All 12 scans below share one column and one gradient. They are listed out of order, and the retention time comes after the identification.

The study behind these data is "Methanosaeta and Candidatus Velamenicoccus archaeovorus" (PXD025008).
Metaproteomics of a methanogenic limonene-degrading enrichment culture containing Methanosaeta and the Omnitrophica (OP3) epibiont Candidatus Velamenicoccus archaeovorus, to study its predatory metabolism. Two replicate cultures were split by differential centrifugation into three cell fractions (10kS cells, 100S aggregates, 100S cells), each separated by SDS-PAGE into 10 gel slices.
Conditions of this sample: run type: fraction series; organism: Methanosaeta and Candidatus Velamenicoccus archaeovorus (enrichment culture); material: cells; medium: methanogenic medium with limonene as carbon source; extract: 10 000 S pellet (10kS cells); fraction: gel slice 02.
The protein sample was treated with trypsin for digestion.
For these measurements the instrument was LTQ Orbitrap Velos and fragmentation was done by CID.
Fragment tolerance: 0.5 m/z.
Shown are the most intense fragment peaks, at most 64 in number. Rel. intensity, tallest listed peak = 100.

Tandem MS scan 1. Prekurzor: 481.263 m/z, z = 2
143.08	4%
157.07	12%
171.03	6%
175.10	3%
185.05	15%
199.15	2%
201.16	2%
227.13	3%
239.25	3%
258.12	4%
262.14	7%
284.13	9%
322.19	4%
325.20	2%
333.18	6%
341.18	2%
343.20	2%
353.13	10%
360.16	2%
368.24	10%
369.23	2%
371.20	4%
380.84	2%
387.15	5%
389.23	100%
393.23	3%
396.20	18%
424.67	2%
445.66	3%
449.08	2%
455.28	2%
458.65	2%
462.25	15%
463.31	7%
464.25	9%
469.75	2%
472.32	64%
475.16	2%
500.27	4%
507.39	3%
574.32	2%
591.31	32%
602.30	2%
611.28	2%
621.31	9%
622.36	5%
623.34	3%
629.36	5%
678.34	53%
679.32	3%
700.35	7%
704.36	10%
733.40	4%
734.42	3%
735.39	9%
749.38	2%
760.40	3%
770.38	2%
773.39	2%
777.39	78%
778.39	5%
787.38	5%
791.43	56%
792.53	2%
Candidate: AIVGNNAFR [firm, 99%]
Explained peaks:
ion	m/z
y7++	389.23
y7	777.39
parent-H2O++	472.32
y6	678.34
b2	185.05
a2 or y1-H2O	157.07
y5	621.31
b3	284.13
y7 M+1	778.39
b8	787.38
y2	322.19
y4	507.39
y6 M+1	679.32
y7-NH3	760.40
y3	393.23
y1	175.10
b8-NH3	770.38
b4	341.18
b5	455.28
RT: 26.7 min

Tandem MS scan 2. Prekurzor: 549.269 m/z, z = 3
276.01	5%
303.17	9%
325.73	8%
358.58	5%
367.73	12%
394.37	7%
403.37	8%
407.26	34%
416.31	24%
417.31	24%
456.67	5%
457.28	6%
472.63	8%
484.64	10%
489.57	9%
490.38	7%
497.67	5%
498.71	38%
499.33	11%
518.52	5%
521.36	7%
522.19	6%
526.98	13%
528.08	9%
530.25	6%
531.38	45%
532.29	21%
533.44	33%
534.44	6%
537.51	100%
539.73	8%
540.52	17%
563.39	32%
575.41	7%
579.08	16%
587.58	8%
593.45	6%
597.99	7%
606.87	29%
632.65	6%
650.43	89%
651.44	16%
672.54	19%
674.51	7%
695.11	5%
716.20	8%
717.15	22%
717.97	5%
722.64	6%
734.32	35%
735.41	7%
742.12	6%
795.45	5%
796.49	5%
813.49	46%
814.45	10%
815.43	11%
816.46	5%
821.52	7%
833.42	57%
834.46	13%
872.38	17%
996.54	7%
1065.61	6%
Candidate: QETLDM[Oxidation]VYSFIQR [firm, 99%]
Explained peaks:
ion	m/z
y5	650.43
b7	833.42
y6	813.49
b8++	498.71
b6	734.32
y6++	407.26
b9-H2O++	533.44
y4	563.39
b10-H2O++	606.87
y3	416.31
b11++	672.54
y5 M+1	651.44
b7 M+1	834.46
b6++	367.73
b7-H2O	815.43
y6 M+1	814.45
y2	303.17
y5++	325.73
y8-H2O++	521.36
b6 M+1	735.41
b8	996.54
y8++	530.25
y6-H2O	795.45
y11++	695.11
b7-H2O M+1	816.46
RT: 62.2 min

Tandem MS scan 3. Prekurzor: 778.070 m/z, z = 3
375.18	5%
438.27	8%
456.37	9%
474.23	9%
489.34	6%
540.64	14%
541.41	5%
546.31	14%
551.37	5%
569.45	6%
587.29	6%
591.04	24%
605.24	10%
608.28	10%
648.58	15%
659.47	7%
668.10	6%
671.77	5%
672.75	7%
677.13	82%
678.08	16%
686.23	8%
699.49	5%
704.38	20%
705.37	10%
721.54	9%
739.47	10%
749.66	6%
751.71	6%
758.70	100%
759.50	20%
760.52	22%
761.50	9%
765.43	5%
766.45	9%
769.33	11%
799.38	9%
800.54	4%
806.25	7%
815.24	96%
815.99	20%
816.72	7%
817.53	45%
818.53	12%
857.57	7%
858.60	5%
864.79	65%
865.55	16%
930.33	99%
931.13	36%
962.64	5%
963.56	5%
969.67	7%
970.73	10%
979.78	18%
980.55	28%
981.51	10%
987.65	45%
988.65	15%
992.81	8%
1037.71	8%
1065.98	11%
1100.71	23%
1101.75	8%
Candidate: DSGDVMVLYGDTPLIRPQTVR [firm, 99%]
Explained peaks:
ion	m/z
y13++	758.70
y16++	930.33
y14++	815.24
y12++	677.13
y15++	864.79
b8	817.53
b9	980.55
y10++	591.04
b7	704.38
y17++ or b18++	979.78
y11++	648.58
y9++	540.64
b8 M+1	818.53
y19++	1065.98
b6	605.24
y6-NH3	739.47
b18-H2O++ or y17-H2O++	970.73
b9 M+1	981.51
b7 M+1	705.37
b5	474.23
b8-H2O	799.38
b6-H2O	587.29
b9-H2O	962.64
b8-H2O M+1	800.54
RT: 62.1 min

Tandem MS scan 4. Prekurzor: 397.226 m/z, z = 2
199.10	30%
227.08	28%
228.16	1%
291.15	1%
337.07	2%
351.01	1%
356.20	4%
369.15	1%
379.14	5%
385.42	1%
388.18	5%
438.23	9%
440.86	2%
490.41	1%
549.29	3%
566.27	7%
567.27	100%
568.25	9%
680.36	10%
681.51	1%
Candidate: LLEFSGK [firm, 99%]
Explained peaks:
ion	m/z
y5	567.27
a2	199.10
b2	227.08
y6	680.36
y5 M+1	568.25
y4	438.23
parent-H2O++	388.18
b3	356.20
y5-H2O	549.29
y3	291.15
y6 M+1	681.51
RT: 32.9 min

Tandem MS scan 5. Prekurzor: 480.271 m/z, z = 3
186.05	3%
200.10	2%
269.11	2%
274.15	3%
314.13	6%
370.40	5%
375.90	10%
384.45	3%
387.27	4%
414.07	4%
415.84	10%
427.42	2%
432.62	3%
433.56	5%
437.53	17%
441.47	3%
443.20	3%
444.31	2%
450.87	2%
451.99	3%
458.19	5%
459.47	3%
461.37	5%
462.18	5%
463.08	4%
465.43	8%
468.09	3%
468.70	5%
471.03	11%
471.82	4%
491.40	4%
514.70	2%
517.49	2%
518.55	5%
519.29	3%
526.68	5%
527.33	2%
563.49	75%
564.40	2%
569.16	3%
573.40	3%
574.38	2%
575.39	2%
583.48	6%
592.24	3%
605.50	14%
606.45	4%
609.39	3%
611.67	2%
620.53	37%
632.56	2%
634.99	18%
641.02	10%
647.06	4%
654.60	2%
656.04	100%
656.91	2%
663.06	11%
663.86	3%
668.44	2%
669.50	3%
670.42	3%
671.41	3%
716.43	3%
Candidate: GAANPVVKEDALVR [firm, 99%]
Explained peaks:
ion	m/z
y12++	656.04
y10++	563.49
y11++	620.53
y12+++	437.53
y7++	415.84
y10+++	375.90
y8++	465.43
b4	314.13
y4	458.19
y3	387.27
b7	609.39
y2	274.15
y5	573.40
RT: 28.1 min

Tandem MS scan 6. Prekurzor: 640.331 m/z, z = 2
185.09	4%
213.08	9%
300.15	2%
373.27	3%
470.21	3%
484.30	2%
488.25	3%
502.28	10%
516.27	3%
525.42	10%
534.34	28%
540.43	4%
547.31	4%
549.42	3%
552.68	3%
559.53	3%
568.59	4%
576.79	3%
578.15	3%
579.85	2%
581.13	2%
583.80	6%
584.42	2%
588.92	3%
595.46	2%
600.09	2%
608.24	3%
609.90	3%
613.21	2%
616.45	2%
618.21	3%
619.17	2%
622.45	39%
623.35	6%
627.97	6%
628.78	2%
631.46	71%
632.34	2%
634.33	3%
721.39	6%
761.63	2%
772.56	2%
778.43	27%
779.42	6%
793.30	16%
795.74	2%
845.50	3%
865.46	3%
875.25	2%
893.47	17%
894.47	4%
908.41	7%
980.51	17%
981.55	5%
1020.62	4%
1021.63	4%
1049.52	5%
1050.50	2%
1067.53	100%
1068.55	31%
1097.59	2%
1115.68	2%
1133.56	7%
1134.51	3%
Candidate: LVSSDGSSC[Propionamide]LLK [firm, 99%]
Explained peaks:
ion	m/z
y10	1067.53
parent-H2O++	631.46
y10 M+1	1068.55
y10++	534.34
y7	778.43
y8	893.47
y9	980.51
b5	502.28
y10-H2O++	525.42
b2	213.08
b11	1133.56
y11++	583.80
y6	721.39
y7 M+1	779.42
y10-H2O	1049.52
y9 M+1	981.55
y8 M+1	894.47
y4	547.31
b10	1020.62
a2	185.09
b11 M+1	1134.51
y3	373.27
y5	634.33
b5-H2O	484.30
b3	300.15
y5-H2O	616.45
RT: 32.6 min

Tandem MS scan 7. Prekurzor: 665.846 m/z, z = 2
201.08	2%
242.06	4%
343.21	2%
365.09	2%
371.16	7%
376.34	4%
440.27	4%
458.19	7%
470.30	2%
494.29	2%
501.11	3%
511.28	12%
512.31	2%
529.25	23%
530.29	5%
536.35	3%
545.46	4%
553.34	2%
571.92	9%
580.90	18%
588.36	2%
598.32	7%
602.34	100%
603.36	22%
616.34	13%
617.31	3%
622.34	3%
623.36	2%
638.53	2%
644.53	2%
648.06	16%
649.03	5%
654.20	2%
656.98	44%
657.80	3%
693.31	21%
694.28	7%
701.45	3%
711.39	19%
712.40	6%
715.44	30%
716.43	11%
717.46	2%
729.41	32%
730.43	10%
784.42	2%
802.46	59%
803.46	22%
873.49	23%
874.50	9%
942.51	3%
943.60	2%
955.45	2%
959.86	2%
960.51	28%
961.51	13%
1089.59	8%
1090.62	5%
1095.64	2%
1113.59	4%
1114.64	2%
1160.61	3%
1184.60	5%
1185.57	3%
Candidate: GLAESASLPESAAK [firm, 99%]
Explained peaks:
ion	m/z
y6	602.34
y8	802.46
parent-H2O++	656.98
b8	729.41
y7	715.44
y10	960.51
b6	529.25
y9	873.49
y6 M+1	603.36
y8 M+1	803.46
b8-H2O	711.39
y12++	580.90
b7	616.34
y10 M+1	961.51
b6-H2O	511.28
y7 M+1	716.43
b8 M+1	730.43
y12-H2O++	571.92
y9 M+1	874.50
y11	1089.59
b5	458.19
b7-H2O	598.32
b4	371.16
b13	1184.60
y11 M+1	1090.62
b6 M+1	530.29
y4	376.34
b5-H2O	440.27
y11++	545.46
b12	1113.59
b3	242.06
y10-H2O	942.51
b7 M+1	617.31
b13 M+1	1185.57
y12	1160.61
a8	701.45
b10	955.45
b12-H2O	1095.64
y10-H2O M+1	943.60
y8-H2O	784.42
b12 M+1	1114.64
RT: 31.7 min

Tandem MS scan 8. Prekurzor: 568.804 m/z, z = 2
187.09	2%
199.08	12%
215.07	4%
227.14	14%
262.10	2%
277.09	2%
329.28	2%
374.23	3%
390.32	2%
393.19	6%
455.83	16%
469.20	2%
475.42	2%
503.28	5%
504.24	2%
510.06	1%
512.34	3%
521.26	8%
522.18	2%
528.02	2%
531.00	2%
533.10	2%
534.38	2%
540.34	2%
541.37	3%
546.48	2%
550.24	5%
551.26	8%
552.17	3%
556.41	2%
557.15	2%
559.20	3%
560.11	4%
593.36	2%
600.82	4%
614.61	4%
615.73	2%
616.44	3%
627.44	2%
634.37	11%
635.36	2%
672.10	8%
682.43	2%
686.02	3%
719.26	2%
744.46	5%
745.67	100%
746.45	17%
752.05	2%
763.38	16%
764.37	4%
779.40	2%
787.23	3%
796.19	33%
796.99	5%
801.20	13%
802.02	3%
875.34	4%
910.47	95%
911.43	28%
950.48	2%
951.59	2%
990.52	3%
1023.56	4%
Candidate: LLFELQMDK [firm, 99%]
Explained peaks:
ion	m/z
y7	910.47
y7 M+1	911.43
y7++	455.83
y6	763.38
b2	227.14
a2	199.08
y5	634.37
y4	521.26
y3	393.19
b6	744.46
y6 M+1	764.37
b7	875.34
y8	1023.56
b5	616.44
b3	374.23
y8++	512.34
b8	990.52
y2	262.10
y5 M+1	635.36
y4 M+1	522.18
RT: 60.1 min

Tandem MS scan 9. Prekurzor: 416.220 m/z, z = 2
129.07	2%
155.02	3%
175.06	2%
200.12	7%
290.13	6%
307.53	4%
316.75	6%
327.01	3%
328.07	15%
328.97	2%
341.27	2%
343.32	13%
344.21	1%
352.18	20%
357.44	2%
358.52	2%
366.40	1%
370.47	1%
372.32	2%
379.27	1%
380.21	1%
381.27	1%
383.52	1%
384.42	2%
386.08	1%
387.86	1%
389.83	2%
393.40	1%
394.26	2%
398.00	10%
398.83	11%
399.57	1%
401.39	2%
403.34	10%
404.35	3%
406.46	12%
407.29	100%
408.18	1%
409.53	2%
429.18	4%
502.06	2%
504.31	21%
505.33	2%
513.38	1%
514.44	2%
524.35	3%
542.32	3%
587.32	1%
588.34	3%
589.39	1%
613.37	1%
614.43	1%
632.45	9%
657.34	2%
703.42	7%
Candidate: GAAQTIDR [firm, 99%]
Explained peaks:
ion	m/z
parent-H2O++	407.29
y4	504.31
y6++	352.18
b4	328.07
y6-H2O++	343.32
y3	403.34
y5	632.45
b3	200.12
y6	703.42
y2	290.13
y5++	316.75
b5	429.18
y3 M+1	404.35
b6-H2O	524.35
b6	542.32
y1	175.06
y4 M+1	505.33
RT: 9.8 min

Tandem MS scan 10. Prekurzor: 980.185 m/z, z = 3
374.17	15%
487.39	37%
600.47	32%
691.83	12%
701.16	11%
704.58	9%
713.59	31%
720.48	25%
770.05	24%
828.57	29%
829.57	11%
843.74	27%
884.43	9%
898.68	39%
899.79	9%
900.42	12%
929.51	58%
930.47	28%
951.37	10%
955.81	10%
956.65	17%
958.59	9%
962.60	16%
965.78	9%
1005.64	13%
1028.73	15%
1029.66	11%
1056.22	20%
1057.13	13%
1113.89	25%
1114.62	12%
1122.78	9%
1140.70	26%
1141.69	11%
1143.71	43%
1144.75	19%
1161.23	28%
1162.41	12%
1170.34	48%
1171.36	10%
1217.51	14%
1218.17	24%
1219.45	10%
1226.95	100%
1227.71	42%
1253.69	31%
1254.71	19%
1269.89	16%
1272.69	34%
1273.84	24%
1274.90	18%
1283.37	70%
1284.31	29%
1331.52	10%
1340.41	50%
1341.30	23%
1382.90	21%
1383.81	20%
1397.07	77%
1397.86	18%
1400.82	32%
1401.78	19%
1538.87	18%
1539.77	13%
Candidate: IENVLHEFSAIEGVQEDVTDIILNIK [firm, 99%]
Explained peaks:
ion	m/z
b22++	1226.95
b25++	1397.07
b23++	1283.37
y8	929.51
b24++	1340.41
b21++	1170.34
y10	1143.71
b16++	898.68
y4	487.39
y11	1272.69
y12	1400.82
y5	600.47
b11	1253.69
y6	713.59
y7	828.57
b21-H2O++	1161.23
y8 M+1	930.47
y15++	843.74
b10	1140.70
b13++	720.48
b20++	1113.89
b14++ or y14-H2O++	770.05
y11 M+1	1273.84
y12-H2O or b12	1382.90
b19++	1056.22
y10 M+1	1144.75
y12 M+1	1401.78
b14	1538.87
y9	1028.73
y3	374.17
b14 M+1	1539.77
b18++	1005.64
y16++	900.42
y9 M+1	1029.66
b10 M+1	1141.69
y7 M+1	829.57
y12++	701.16
RT: 76.2 min

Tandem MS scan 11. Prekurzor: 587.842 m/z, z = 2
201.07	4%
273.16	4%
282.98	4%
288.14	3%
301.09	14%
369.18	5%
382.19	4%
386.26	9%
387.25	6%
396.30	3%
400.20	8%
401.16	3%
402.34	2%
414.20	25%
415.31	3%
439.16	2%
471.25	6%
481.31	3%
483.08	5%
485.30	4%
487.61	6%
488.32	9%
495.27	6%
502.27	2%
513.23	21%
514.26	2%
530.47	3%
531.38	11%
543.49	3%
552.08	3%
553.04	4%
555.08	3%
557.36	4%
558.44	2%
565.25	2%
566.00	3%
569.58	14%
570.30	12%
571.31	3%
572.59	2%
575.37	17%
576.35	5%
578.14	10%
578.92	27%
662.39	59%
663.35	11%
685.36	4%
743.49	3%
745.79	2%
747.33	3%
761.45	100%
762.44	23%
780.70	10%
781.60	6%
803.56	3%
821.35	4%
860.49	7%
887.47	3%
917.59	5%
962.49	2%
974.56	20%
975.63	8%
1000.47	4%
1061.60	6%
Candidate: ISGGVVSSTVIR [firm, 99%]
Explained peaks:
ion	m/z
y7	761.45
y6	662.39
parent-H2O++	578.92
b5	414.20
y7 M+1	762.44
b6	513.23
y10	974.56
y5	575.37
y6 M+1	663.35
y11++	531.38
a5	386.26
y4	488.32
y10 M+1	975.63
y8	860.49
b6-H2O	495.27
y11	1061.60
y3	387.25
y4-NH3	471.25
y5 M+1	576.35
y9	917.59
y3-H2O	369.18
a6	485.30
y5-H2O	557.36
b11	1000.47
b2	201.07
b5-H2O	396.30
b10	887.47
y7-H2O	743.49
y2	288.14
b5 M+1	415.31
b6 M+1	514.26
RT: 31.6 min

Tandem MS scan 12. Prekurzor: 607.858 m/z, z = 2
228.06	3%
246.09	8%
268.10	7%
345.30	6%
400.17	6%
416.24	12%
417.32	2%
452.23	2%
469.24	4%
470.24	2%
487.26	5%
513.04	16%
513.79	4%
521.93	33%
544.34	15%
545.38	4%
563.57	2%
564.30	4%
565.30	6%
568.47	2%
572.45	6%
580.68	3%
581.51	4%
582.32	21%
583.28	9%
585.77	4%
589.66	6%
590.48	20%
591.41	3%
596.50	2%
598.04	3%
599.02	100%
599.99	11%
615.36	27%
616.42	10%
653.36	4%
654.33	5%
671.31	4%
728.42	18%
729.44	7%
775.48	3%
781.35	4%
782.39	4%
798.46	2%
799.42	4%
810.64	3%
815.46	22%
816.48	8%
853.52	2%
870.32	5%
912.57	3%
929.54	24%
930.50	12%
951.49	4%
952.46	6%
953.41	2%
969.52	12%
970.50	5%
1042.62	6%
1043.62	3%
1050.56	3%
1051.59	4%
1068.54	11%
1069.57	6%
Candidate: ATLNSLAQAVVK [firm, 99%]
Explained peaks:
ion	m/z
parent-H2O++	599.02
y10++	521.93
y6	615.36
y9	929.54
y8	815.46
b6-H2O	582.32
y7	728.42
y5	544.34
b10	969.52
y9 M+1	930.50
y4	416.24
b11	1068.54
y6 M+1	616.42
y8 M+1	816.48
y2	246.09
y7 M+1	729.44
b3-H2O	268.10
b11 M+1	1069.57
b4	400.17
y10	1042.62
y3	345.30
b10-NH3	952.46
b5	487.26
b7-NH3	654.33
b10 M+1	970.50
b11-NH3	1051.59
b5-H2O	469.24
b8-NH3	782.39
b10-H2O	951.49
b7-H2O	653.36
b8	799.42
b8-H2O	781.35
b7	671.31
y5 M+1	545.38
b11-H2O	1050.56
y10 M+1	1043.62
y9-NH3	912.57
y4 M+1	417.32
y8-NH3	798.46
b10-NH3 M+1	953.41
RT: 45.5 min